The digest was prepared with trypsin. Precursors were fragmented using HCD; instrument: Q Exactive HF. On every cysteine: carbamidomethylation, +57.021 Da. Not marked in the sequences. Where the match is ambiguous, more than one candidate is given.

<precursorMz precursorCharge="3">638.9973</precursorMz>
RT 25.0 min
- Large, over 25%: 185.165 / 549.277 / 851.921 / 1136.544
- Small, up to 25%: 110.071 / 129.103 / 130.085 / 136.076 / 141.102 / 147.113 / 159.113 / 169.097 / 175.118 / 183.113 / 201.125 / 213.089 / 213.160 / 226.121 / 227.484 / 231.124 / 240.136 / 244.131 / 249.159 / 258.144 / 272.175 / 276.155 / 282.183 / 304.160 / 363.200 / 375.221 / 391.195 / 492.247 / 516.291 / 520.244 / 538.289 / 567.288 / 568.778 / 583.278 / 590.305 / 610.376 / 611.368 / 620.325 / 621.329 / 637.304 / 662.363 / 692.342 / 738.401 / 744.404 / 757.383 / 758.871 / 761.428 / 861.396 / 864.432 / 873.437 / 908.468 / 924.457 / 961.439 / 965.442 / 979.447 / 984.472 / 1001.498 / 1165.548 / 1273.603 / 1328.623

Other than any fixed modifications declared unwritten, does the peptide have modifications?
Nope.

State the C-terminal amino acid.
Lysine, K.

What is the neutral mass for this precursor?
The m/z less the proton mass (1.00728), all multiplied by 3, is 1913.970 Da.

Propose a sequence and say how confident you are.
* VISVDKHPDADSLYVEK, 99%

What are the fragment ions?
ion	m/z
immonium H	110.071
y1-H2O	129.103
y1-NH3	130.085
immonium Y	136.076
y1	147.113
int(IS-H2O)	183.113
a2	185.165
int(IS)	201.125
b2	213.160
int(DK)	244.131
y2-H2O	258.144
y2	276.155
b3-H2O	282.183
y3	375.221
y9(2+)	520.244
y4	538.289
y10(2+)	568.778
y11(2+)	637.304
y12-H2O(2+)	692.342
y6	738.401
y13(2+)	758.871
b7-H2O	761.428
y15(2+)	851.921
y16(2+)	908.468
y8	924.457
y10	1136.544
y11	1273.603

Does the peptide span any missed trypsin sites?
Missed cleavages: 1; C-terminal to K6.